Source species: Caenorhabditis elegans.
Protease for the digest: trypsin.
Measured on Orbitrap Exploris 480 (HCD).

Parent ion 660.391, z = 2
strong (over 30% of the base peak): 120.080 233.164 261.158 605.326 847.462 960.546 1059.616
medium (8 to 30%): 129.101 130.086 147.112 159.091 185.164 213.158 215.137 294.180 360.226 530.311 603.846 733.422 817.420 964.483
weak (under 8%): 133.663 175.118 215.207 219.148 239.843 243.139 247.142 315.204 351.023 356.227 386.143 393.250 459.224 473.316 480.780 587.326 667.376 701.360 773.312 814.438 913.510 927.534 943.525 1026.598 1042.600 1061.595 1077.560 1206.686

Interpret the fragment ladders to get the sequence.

The neutral mass of the precursor (m/z 660.391, 2+) is 1318.767 Da.

y series, read from the C-terminus, starting from water plus a proton (19.018):
y1 147.112: +128.094 = K
y2 294.180: +147.068 = F
y3 393.250: +99.070 = V
y5 605.326: +212.076 = possibly D + P
y6 733.422: +128.096 = K
y7 847.462: +114.040 = N
y8 960.546: +113.084 = L/I
y9 1059.616: +99.070 = V
y10 1206.686: +147.070 = F
Mass difference, last y ion to MH+: 113.09 = L/I

Start at 1.007 (a proton) and follow the b series from the N-terminus:
b2 261.158: +260.151 = possibly F + L/I
b3 360.226: +99.068 = V
b4 473.316: +113.090 = L/I
b ion 927.534: +454.218 = a gap of unknown composition
b ion 1026.598: +99.064 = V
Mass difference, last b ion to MH+ minus H2O: 275.17 = possibly F + K

So far the sequence reads LFVLNK(212.076 Da)VFK, with masses in place of the unread parts. Mass does not tell L from I, so L stands for either.

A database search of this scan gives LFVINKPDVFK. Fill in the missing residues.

Gap 212.076 -> PD (212.080)
The whole peptide comes to 1318.765 Da, against 1318.767 measured.

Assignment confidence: confident
Peak assignments:
F immonium 120.080
y(1)-H2O 129.101
y(1)-NH3 130.086
y(1) 147.112
int. VI-CO 185.164
int. VI 213.158
int. FV-CO 219.148
a(2) 233.164
int. FV 247.142
b(2) 261.158
y(2) 294.180
int. INK 356.227
b(3) 360.226
y(3) 393.250
int. PDVF 459.224
b(4) 473.316
y(8) 2+ 480.780
y(9) 2+ 530.311
b(10) 2+ 587.326
y(10) 2+ 603.846
y(5) 605.326
y(6) 733.422
y(7) 847.462
b(8) 927.534
y(8)-NH3 943.525
y(8) 960.546
b(9) 1026.598
y(9)-NH3 1042.600
y(9) 1059.616
y(10) 1206.686